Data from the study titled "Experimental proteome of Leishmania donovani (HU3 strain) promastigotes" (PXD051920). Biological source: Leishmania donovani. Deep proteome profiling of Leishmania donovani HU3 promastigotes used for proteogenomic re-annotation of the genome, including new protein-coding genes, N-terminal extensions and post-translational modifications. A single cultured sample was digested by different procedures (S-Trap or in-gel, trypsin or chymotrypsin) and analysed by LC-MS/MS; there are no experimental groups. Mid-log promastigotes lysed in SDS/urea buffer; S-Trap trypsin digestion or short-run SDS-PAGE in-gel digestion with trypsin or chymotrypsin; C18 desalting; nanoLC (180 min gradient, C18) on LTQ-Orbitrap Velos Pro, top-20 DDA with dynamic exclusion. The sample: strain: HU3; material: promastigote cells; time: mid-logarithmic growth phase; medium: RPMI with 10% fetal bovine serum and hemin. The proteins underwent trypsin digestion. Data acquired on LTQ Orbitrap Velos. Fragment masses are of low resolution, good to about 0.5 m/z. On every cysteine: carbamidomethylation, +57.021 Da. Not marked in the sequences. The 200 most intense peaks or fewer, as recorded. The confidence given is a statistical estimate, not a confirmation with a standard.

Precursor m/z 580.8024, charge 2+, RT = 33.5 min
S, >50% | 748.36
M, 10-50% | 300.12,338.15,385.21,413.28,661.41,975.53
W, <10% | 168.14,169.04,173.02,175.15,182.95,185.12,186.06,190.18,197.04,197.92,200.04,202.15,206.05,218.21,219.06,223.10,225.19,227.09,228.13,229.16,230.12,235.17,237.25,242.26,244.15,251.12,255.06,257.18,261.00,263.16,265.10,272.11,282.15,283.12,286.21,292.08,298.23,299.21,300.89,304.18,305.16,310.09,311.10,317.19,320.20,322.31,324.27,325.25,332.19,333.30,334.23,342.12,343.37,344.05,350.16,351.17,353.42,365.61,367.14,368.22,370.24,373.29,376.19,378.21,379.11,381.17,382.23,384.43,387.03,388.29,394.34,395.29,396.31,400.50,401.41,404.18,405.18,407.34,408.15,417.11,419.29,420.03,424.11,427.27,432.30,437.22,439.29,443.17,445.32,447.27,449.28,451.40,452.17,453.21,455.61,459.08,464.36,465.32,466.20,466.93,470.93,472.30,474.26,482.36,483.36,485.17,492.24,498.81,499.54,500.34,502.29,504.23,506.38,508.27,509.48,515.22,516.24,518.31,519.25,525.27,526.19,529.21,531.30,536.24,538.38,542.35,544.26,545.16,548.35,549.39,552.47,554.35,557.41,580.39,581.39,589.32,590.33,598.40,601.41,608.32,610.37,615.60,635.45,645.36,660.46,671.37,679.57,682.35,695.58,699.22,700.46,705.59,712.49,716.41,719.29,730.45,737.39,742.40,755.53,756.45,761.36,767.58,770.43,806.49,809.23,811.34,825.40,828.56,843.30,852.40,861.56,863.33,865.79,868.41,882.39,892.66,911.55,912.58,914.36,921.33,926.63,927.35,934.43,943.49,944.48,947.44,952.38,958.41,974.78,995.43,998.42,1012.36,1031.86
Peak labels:
ion	m/z
y3	317.19
y5	445.32
y7	661.41
y8	748.36
y9	861.56
y10	975.53
b2	186.06
b3	300.12
b4	413.28
b5	500.34
y6-H2O	542.35
y8-H2O	730.45
y10-NH3	958.41
b3-H2O	282.15
b4-NH3	396.31
b7-NH3	699.22
a4	385.21
a5	472.30
Proposed sequence: ANNISTDGAVAK 0.99
Modified residues: none
Mass error: +6.0 ppm
Matched intensity: 46%
Backbone bonds with an ion: 6 of 11
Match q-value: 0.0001
Measured neutral mass: 1159.590 Da
Order taken from the database: A1-N2, T6-D7, G8-A9, V10-K12